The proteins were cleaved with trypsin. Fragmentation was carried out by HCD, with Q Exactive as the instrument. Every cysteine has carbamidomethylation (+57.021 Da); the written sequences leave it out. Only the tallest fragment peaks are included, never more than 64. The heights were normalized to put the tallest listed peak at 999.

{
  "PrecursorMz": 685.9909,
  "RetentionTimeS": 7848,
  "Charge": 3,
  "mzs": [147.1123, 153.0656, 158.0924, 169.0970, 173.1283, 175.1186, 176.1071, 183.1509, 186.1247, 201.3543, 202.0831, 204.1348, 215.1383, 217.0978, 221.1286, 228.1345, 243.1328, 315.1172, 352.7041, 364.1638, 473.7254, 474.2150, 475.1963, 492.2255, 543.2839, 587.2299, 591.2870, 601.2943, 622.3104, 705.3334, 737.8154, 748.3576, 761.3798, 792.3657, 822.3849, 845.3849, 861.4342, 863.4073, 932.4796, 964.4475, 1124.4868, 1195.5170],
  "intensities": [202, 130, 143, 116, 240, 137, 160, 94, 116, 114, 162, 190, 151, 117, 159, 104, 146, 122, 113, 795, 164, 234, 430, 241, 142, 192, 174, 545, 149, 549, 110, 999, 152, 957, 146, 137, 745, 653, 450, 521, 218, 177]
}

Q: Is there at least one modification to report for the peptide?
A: None to report.

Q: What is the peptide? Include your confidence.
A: KTDAGQFIACTASNVQCGK
Match probability: 99%

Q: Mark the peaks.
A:
147.1123: y1
186.1247: y2-H2O
202.0831: SN internal
204.1348: y2
228.1345: VQ internal
364.1638: y3
473.7254: y9-H2O(2+)
474.2150: y9-NH3(2+)
475.1963: y4-NH3
492.2255: y4
591.2870: y5
601.2943: b6
705.3334: y6
748.3576: b7
792.3657: y7
845.3849: y8-H2O
861.4342: b8
863.4073: y8
932.4796: b9
964.4475: y9
1124.4868: y10
1195.5170: y11

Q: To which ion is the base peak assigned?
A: It is b7 at m/z 748.3576: the first 7 residues (KTDAGQF), charge 1+.

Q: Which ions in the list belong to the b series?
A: b6, b7, b8 and b9.

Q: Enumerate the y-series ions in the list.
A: y1, y2, y3, y4, y5, y6, y7, y8, y9, y10 and y11.